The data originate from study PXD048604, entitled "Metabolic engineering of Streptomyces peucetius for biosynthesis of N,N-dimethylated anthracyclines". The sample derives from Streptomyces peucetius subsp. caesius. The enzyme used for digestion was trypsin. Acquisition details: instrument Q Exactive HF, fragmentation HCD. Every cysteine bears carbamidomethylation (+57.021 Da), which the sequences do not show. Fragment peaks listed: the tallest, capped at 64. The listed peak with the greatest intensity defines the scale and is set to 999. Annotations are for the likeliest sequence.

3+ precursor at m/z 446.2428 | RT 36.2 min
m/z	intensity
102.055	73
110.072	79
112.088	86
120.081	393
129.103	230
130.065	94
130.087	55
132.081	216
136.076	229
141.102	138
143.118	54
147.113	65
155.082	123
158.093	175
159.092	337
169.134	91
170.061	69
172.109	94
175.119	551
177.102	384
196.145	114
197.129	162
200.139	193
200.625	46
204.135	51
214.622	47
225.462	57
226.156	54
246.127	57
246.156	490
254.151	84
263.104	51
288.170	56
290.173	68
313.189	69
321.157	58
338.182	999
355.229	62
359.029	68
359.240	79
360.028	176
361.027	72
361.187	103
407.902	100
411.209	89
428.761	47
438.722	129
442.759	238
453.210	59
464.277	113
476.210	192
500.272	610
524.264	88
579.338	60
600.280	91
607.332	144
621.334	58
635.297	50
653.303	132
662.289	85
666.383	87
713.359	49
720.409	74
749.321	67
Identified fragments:
- 112.088: immonium R-NH3
- 120.081: immonium F
- 136.076: immonium Y
- 158.093: y1-NH3
- 169.134: int. PV-CO
- 175.119: y1
- 197.129: int. PV
- 214.622: b3²⁺
- 263.104: int. FD
- 321.157: y2-NH3
- 338.182: y2
- 407.902: y9³⁺
- 411.209: b3-NH3
- 442.759: b7²⁺
- 453.210: y3
- 500.272: b8²⁺
- 600.280: y4
- 607.332: b5-NH3
- 713.359: y5
- 720.409: b6-NH3
Top candidate: DRRPVLFDYR - firm, 99%
Modifications: none
Error: +1.3 ppm
Matched intensity: 46%
Backbone bonds with an ion: 7 of 9
From protein: WYL domain-containing protein (OGH68_06840, A0ABY6I2K5)
Measured neutral mass: 1335.707 Da